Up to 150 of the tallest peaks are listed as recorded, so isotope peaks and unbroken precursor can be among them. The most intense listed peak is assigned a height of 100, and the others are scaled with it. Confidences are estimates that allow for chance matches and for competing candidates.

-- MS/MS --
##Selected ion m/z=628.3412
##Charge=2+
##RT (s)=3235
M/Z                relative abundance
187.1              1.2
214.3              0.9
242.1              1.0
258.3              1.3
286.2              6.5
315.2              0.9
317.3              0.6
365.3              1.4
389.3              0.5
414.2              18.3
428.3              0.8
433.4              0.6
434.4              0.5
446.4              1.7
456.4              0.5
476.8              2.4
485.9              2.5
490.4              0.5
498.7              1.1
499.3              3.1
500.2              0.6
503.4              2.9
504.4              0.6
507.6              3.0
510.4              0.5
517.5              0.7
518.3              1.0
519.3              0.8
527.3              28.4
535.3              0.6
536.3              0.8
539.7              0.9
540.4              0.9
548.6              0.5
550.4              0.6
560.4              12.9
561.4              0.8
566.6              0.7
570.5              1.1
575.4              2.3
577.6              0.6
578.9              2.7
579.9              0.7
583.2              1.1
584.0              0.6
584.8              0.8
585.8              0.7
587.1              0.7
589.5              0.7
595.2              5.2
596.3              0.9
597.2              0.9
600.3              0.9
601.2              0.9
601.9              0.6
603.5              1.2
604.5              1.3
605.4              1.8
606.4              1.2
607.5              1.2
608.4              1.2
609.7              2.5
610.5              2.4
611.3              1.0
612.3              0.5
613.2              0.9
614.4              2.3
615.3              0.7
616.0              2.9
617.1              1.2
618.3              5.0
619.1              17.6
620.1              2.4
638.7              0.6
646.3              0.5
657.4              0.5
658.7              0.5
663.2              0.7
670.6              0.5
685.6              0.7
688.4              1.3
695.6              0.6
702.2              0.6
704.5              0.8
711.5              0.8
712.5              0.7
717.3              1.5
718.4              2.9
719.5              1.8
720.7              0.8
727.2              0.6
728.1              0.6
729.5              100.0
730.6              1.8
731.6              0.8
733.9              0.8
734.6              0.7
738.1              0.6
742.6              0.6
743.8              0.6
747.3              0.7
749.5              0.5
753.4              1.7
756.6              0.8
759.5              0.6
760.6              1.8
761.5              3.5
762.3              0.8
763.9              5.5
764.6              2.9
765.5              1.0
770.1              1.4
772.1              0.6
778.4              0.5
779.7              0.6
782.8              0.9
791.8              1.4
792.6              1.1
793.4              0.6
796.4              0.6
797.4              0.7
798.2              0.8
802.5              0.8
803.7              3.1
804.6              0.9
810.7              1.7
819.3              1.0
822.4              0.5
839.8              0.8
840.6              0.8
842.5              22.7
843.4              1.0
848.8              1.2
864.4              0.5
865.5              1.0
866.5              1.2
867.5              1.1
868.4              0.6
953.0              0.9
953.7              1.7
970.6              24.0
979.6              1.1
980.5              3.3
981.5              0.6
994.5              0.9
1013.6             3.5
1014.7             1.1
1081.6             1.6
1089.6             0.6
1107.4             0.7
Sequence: VWQIPEGGLTR [0.99]
Modified residues: none | Formula: C57H90N16O16 | Calculated monoisotopic mass: 1254.6721 Da | Precursor mass error: -3.4 ppm | Matched intensity: 60% | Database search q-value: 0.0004
What each peak is: y7 729.5; b4 527.3; y9 970.6; y8 842.5; b3 414.2; parent-H2O^2 619.1; b2 286.2; b9 980.5; a4 499.3; y5 503.4; y10^2 578.9; y9^2 485.9; y9-H2O^2 476.8; y6-H2O 614.4; y7 iso1 730.6; y8 iso1 843.4; y6-H2O iso1 615.3; y5 iso1 504.4; b9 iso1 981.5

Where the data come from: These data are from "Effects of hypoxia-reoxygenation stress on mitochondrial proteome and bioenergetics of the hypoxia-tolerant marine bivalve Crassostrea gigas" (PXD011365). Material from Magallana gigas was analysed. Experimental condition: material: gill mitochondria. The sample was digested using trypsin. The peptide ions were fragmented by CID. MS2 resolution: low (0.5 m/z tolerance).